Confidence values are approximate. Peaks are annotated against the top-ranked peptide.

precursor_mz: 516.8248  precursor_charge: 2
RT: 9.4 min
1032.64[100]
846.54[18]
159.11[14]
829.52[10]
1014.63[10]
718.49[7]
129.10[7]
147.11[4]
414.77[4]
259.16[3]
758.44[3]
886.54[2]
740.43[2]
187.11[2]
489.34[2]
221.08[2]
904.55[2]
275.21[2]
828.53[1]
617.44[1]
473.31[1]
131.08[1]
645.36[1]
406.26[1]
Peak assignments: 147.11: y1 +K, 275.21: y2 +K, 904.55: y8, 645.36: b6, 758.44: b7 +L, 886.54: b8 +K, 129.10: y1-H2O, 740.43: b7-H2O, 1032.64: precursor
What it could be:
  KSKTEALKK - 65%
  KLSTSGAIKK - 20%
More than one peptide fits the precursor and some of the fragments.
Neutral mass: 1031.635 Da

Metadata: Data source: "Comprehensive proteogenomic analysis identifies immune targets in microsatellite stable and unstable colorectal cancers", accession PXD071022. The sample was obtained from Homo sapiens. Conditions of this sample: material: primary tumor tissue (colon); clinical group: colorectal adenocarcinoma; extract: HLA class I peptides (W6/32 immunoprecipitation). No digest: the peptides were measured without adding a protease. The mass spectrometer used for acquisition was Orbitrap Ascend.